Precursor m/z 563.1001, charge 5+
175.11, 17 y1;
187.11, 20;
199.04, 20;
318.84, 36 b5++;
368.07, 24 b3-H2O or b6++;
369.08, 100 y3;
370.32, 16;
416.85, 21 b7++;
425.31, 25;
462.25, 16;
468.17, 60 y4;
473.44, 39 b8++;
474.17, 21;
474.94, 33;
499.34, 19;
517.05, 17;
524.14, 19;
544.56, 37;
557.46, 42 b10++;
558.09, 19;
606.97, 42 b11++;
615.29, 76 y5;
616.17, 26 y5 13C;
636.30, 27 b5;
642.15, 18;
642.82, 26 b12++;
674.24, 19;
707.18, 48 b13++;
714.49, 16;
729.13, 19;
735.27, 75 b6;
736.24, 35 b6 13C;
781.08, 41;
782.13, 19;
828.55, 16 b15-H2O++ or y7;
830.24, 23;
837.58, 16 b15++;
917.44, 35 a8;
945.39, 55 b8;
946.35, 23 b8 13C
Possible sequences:
  NRDLHVPIPAVAEM[Oxidation]NPNVNVFVPPR (0.99)
Modified residues: oxidation on M14 | Elemental formula: C125H199N37O35S | Theoretical neutral mass: 2810.4650 Da | Precursor error: -0.3 ppm | Neutral mass: 2810.464 Da | Stretches of unproven order: N1-H5, P9-A10, M14-N15, P16-V20

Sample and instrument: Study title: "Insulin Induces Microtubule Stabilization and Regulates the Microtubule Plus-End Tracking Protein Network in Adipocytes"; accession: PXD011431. The study's record names Rattus norvegicus and Mus musculus. The fragment scans are low resolution (about ±0.5 m/z).